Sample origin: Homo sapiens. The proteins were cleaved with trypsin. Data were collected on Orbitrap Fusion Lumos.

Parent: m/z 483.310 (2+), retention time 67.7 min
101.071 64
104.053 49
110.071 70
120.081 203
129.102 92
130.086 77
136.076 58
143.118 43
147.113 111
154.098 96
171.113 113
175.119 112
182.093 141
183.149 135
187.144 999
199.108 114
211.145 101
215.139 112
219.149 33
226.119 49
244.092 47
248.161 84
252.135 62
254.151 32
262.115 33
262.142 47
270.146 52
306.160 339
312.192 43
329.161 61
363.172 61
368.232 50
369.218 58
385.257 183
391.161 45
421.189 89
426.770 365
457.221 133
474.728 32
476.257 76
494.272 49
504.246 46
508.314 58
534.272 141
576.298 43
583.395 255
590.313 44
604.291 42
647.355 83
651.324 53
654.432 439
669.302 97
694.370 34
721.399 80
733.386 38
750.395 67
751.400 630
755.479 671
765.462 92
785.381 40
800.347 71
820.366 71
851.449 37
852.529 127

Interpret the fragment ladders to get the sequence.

The precursor at m/z 483.310, charge 2+, has a neutral mass of 964.605 Da.

Reading from the C-terminal end, the y series starts at water plus a proton (19.018):
y1 175.119: +156.101 = R
y3 385.257: +210.138 = a gap that may be L/I + P (this step gives no order)
y5 583.395: +198.138 = tentatively V + V
y6 654.432: +71.037 = A
y7 755.479: +101.047 = T
y8 852.529: +97.050 = P
From the final y ion to the full peptide (MH+): 113.08 = L/I

In the b series, reading runs from the N-terminus and begins at a proton (1.007):
b2 211.145: +210.138 = a gap that may be L/I + P (this step gives no order)
b3 312.192: +101.047 = T

These singly charged ions give only part of the sequence: LPTA<gap 198.138><gap 210.138>R. Read L as L or I.

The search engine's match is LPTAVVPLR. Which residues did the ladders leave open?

The gap of 198.138 is VV, calculated 198.137.
The gap of 210.138 is PL, calculated 210.137.
Total: 964.607 Da calculated, 964.605 Da from the precursor.

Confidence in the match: firm
Labelled peaks:
175.119: y(1)
183.149: a(2)
211.145: b(2)
252.135: int PTA-18
270.146: int PTA
312.192: b(3)
368.232: y(3)-17
385.257: y(3)
426.770: y(8)(2+)
583.395: y(5)
654.432: y(6)
755.479: y(7)
852.529: y(8)